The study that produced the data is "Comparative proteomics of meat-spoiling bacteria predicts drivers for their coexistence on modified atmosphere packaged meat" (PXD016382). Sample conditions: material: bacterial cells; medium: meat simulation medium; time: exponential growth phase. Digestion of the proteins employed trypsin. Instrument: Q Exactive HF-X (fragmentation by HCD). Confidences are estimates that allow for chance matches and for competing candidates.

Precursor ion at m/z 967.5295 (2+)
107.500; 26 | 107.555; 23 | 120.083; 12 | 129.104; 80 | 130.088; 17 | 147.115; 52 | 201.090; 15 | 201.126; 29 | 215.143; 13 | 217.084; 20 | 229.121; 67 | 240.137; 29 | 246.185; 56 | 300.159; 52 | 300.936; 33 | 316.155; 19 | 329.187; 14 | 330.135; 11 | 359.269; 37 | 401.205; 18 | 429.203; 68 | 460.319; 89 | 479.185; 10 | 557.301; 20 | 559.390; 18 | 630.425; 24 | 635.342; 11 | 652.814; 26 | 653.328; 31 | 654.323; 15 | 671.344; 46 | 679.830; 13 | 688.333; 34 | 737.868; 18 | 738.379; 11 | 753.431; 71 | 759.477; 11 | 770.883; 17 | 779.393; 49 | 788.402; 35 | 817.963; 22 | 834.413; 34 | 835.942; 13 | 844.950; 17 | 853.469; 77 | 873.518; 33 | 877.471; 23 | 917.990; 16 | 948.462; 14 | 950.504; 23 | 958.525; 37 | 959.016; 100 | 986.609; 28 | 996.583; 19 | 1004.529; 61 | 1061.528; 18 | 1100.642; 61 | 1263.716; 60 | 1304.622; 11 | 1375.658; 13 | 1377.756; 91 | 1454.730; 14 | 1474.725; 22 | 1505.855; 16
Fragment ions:
- 147.115: y1 +K
- 246.185: y2 +V
- 359.269: y3 +L
- 460.319: y4 +T
- 559.390: y5 +V
- 630.425: y6 +A
- 759.477: y7 +E
- 873.518: y8 +N
- 986.609: y9 +L
- 1100.642: y10 +N
- 1263.716: y11 +Y
- 1377.756: y12 +N
- 1505.855: y13 +K
- 753.431: y13^2+
- 817.963: y14^2+ +E
- 853.469: y15^2+ +A
- 917.990: y16^2+ +E
- 229.121: b2 +VE
- 300.159: b3 +A
- 429.203: b4 +E
- 557.301: b5 +K
- 671.344: b6 +N
- 834.413: b7 +Y
- 948.462: b8 +N
- 1061.528: b9 +L
- 1304.622: b11 +NE
- 652.814: b11^2+
- 1375.658: b12 +A
- 688.333: b12^2+
- 1474.725: b13 +V
- 737.868: b13^2+
- 788.402: b14^2+ +T
- 129.104: y1-H2O
- 130.088: y1-NH3
- 844.950: y15-NH3^2+
- 653.328: b6-H2O
- 654.323: b6-NH3
- 679.830: b12-NH3^2+
- 779.393: b14-H2O^2+
- 835.942: b15-H2O^2+
- 201.126: a2
- 401.205: a4
- 958.525: prec-H2O^2+
- 959.016: prec-NH3^2+
- 201.090: internal EA
- 215.143: internal TL
- 329.187: internal AEK
- 330.135: internal EAE
Suggested sequence: VEAEKNYNLNEAVTLVK [very high]
Chemical formula: C85H140N22O29
Monoisotopic mass: 1933.0157 Da
Precursor mass error: +14.9 ppm
Share of listed intensity explained: 83%
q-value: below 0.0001
Source protein: Large ribosomal subunit protein uL1 (rplA, A0A9Q3XUK3)
Protein's organism: Leuconostoc gasicomitatum